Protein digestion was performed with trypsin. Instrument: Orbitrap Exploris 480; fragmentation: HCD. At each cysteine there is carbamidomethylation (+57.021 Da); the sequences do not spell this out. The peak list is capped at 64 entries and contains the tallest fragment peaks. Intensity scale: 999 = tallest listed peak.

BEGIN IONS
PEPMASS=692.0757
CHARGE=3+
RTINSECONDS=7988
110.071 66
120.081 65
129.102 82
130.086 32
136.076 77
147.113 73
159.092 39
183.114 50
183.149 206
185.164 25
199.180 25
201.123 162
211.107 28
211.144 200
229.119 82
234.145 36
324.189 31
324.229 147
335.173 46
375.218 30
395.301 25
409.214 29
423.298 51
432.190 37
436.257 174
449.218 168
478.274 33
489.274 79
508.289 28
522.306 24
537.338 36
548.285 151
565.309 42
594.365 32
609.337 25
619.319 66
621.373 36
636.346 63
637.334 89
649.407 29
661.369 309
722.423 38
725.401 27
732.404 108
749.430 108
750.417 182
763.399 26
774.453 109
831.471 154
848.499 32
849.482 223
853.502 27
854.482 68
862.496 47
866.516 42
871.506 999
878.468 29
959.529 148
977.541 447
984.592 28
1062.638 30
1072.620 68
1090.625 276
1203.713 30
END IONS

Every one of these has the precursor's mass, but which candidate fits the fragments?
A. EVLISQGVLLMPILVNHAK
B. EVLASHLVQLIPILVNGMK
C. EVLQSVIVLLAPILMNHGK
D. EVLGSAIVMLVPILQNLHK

It's B: EVLASHLVQLIPILVNGMK. The matched b and y ions number 2 for A, 17 for B, 2 for C and 2 for D.

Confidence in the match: 0.99
Assigned peaks: imm. H at 110.071, y1-H2O+ at 129.102, y1-NH3+ at 130.086, y1+ at 147.113, int(IP-CO) at 183.149, a2+ at 201.123, b2-H2O+ at 211.107, int(IP) at 211.144, b2+ at 229.119, b3-H2O+ at 324.189, int(LIP) at 324.229, y3+ at 335.173, int(PILV) at 423.298, y4-NH3+ at 432.190, y8++ at 436.257, y4+ at 449.218, int(HLVQ) at 478.274, b9++ at 489.274, int(PILVN) at 537.338, y5+ at 548.285, a6+ at 609.337, b6-H2O+ at 619.319, b6+ at 637.334, y6+ at 661.369, a7+ at 722.423, b7-H2O+ at 732.404, b7+ at 750.417, y7+ at 774.453, b8-H2O+ at 831.471, b8+ at 849.482, y8-NH3+ at 854.482, y8+ at 871.506, b9-H2O+ at 959.529, b9+ at 977.541, y9+ at 984.592, b10-H2O+ at 1072.620, b10+ at 1090.625, b11+ at 1203.713